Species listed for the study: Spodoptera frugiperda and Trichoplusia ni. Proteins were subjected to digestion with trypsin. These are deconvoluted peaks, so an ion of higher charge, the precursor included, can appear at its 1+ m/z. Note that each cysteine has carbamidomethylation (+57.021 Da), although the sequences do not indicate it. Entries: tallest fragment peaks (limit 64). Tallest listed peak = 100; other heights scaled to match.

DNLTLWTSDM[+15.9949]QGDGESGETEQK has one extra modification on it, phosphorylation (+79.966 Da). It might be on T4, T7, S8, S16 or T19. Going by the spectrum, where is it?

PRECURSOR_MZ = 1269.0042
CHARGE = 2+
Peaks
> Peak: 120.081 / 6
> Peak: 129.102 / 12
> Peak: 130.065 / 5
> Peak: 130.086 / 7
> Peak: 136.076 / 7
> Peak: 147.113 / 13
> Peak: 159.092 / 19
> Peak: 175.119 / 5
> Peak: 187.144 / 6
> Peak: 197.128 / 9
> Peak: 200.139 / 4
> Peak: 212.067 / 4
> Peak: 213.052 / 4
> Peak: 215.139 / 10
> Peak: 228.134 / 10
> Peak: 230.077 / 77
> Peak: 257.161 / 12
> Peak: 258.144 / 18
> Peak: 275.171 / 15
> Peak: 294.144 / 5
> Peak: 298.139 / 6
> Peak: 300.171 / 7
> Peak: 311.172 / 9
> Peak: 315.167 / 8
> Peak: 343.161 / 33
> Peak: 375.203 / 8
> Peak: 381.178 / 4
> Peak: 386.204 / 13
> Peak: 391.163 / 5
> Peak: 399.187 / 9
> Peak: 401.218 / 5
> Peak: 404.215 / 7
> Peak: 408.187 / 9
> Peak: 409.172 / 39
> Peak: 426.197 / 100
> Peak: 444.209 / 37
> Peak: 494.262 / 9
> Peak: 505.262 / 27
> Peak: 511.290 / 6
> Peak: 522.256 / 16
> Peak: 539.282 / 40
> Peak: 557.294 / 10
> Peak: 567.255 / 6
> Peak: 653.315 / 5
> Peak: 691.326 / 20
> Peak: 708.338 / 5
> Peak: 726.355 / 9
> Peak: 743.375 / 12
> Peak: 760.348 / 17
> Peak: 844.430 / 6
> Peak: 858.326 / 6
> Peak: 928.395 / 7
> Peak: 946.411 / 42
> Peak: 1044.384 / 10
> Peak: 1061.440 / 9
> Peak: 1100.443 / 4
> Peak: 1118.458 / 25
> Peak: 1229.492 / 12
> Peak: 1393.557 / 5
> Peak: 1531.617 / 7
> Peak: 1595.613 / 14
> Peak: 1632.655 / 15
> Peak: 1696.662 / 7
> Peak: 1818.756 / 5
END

S16 is the site: DNLTLWTSDM[+15.9949]QGDGES[+79.9663]GETEQK. Compatible with y4 at 505.262 and y6 at 691.326: S16. Not compatible: T19. The ion evidence from y7 at 858.326 and y9 at 1044.384 matches a modified S16 and not a modification on S8. Take y7 at 858.326 and y9 at 1044.384: this evidence fits S16 and not T7.

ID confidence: almost certain, 99%
Assigned peaks: y1 (147.113) | y2 (275.171) | y3 (404.215) | y4 (505.262) | y6 (691.326) | y7 (858.326) | y9 (1044.384) | b2 (230.077) | b3 (343.161) | b4 (444.209) | b5 (557.294) | b6 (743.375) | y1-H2O (129.102) | y1-NH3 (130.086) | y2-H2O (257.161) | y2-NH3 (258.144) | y3-H2O (386.204) | y7-H3PO4 (760.348) | y9-H3PO4 (946.411) | y10-H3PO4 (1061.440) | y11-H3PO4 (1118.458) | y13-H3PO4 (1393.557) | y15-H3PO4 (1595.613) | y16-H3PO4 (1696.662) | b2-H2O (212.067) | b2-NH3 (213.052) | b4-H2O (426.197) | b5-H2O (539.282) | a3 (315.167) | internal LT-CO (187.144) | internal LT-H2O (197.128) | internal NL-CO (200.139) | internal LT (215.139) | internal NL (228.134) | internal LW (300.171) | internal TLW (401.218) | imm. W (159.092)